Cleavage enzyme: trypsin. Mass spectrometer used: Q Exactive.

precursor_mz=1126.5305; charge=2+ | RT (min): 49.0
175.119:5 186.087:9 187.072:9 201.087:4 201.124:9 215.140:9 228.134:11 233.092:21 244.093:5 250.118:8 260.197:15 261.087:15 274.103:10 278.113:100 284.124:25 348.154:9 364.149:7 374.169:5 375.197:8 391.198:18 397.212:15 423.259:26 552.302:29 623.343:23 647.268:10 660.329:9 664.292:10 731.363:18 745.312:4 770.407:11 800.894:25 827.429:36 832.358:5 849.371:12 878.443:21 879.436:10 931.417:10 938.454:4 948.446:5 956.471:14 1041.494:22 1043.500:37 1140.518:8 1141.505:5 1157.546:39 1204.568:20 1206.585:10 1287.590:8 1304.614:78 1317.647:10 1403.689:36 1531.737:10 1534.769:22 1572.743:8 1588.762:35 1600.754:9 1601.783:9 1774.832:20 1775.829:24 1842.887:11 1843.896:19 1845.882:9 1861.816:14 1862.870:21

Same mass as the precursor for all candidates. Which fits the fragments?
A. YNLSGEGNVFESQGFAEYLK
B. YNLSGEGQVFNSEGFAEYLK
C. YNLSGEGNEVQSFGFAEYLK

Answer B: YNLSGEGQVFNSEGFAEYLK.

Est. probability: 99%
Peak identities:
m/z 186.09: int(GQ)
m/z 187.07: int(GE)
m/z 201.09: int(AE)
m/z 201.12: int(LS)
m/z 228.13: int(NL)
m/z 244.09: int(GEG)
m/z 250.12: a(2)
m/z 260.20: y(2)
m/z 261.09: b(2)-NH3
m/z 274.10: int(SGE)
m/z 278.11: b(2)
m/z 348.15: int(FAE)
m/z 364.15: int(AEY)
m/z 374.17: b(3)-NH3
m/z 391.20: b(3)
m/z 423.26: y(3)
m/z 552.30: y(4)
m/z 623.34: y(5)
m/z 647.27: b(6)-NH3
m/z 664.29: b(6)
m/z 770.41: y(6)
m/z 827.43: y(7)
m/z 849.37: b(8)
m/z 938.45: y(8)-H2O
m/z 948.45: b(9)
m/z 956.47: y(8)
m/z 1043.50: y(9)
m/z 1140.52: y(10)-NH3
m/z 1157.55: y(10)
m/z 1287.59: y(11)-NH3
m/z 1304.61: y(11)
m/z 1403.69: y(12)
m/z 1531.74: y(13)
m/z 1588.76: y(14)
m/z 1774.83: y(16)
m/z 1775.83: y(16) M+1